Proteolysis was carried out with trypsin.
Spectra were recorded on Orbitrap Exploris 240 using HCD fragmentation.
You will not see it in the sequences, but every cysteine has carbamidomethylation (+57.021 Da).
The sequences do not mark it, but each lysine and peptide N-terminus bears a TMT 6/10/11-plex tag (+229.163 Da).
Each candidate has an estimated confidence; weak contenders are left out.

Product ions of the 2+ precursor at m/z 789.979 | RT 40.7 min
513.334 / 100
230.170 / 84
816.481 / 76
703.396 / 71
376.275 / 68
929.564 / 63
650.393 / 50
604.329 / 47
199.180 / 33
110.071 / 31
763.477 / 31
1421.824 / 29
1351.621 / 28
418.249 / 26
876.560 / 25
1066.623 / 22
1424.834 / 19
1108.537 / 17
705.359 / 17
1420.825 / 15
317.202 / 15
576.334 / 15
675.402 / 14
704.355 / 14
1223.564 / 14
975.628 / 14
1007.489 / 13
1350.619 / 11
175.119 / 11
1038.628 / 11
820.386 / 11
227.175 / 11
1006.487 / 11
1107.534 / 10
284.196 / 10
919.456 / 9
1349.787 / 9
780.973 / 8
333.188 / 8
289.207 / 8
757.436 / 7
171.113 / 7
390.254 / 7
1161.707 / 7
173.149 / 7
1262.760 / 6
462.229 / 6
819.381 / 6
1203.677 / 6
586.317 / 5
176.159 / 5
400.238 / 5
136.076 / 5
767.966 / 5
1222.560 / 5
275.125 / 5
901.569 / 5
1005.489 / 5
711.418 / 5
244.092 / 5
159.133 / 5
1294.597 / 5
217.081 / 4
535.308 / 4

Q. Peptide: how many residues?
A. Peptide length = 9 residues.

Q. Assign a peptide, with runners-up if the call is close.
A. STWVILHHK - confident, 99%

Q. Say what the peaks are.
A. {"110.07": "H immonium", "199.18": "internal IL-CO", "227.18": "internal IL", "230.17": "tag ion", "275.13": "internal HH", "289.21": "a1", "317.20": "b1", "376.28": "y1", "390.25": "a2", "400.24": "b2-H2O", "418.25": "b2", "513.33": "y2", "576.33": "a3", "586.32": "b3-H2O", "604.33": "b3", "650.39": "y3", "675.40": "a4", "703.40": "b4", "763.48": "y4", "780.97": "precursor-H2O++", "816.48": "b5", "876.56": "y5", "901.57": "a6", "929.56": "b6", "975.63": "y6", "1038.63": "a7", "1066.62": "b7", "1161.71": "y7", "1203.68": "b8", "1262.76": "y8"}

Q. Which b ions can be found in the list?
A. b1, b2, b3, b4, b5, b6, b7 and b8.